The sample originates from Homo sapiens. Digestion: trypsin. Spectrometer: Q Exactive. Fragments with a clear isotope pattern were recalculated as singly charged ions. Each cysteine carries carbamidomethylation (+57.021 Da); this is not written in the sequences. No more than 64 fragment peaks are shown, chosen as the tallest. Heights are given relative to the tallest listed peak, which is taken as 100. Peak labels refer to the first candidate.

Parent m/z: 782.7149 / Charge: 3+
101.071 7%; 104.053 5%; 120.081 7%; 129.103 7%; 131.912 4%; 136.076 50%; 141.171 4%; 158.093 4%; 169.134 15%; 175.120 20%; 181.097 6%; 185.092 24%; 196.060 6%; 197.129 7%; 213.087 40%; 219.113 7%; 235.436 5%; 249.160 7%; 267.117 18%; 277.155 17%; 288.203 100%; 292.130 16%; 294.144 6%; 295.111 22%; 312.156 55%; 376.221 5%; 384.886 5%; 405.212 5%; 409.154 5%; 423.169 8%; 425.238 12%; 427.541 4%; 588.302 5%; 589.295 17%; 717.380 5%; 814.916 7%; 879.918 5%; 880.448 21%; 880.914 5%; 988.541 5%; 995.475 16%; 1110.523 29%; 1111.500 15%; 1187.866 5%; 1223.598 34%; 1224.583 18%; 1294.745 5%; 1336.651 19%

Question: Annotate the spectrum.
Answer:
| m/z | ion |
|---|---|
| 175.120 | y1 +R |
| 288.203 | y2 +L |
| 589.295 | y5 +EGD |
| 717.380 | y6 +K |
| 880.448 | y7 +Y |
| 995.475 | y8 +D |
| 1110.523 | y9 +D |
| 1223.598 | y10 +L |
| 1336.651 | y11 +L |
| 879.918 | y14 2+ +MYQ |
| 213.087 | b2 +DP |
| 312.156 | b3 +V |
| 425.238 | b4 +L |
| 588.302 | b5 +Y |
| 158.093 | y1-NH3 |
| 294.144 | b3-H2O |
| 185.092 | a2 |
| 169.134 | int(PV-CO) |
| 197.129 | int(PV) |
| 249.160 | int(LY-CO) |
| 267.117 | int(YM-CO) |
| 277.155 | int(LY) |
| 292.130 | int(YQ) |
| 295.111 | int(YM) |
| 376.221 | int(VLY) |
| 405.212 | int(YQL) |
| 423.169 | int(MYQ) |
| 101.071 | imm Q |
| 104.053 | imm M |
| 136.076 | imm Y |

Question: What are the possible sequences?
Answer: DPVLYMYQLLDDYKEGDLR 99%

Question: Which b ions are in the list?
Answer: b2, b3, b4 and b5.

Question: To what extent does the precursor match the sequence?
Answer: Calculated m/z: 782.7156; error: -0.9 ppm.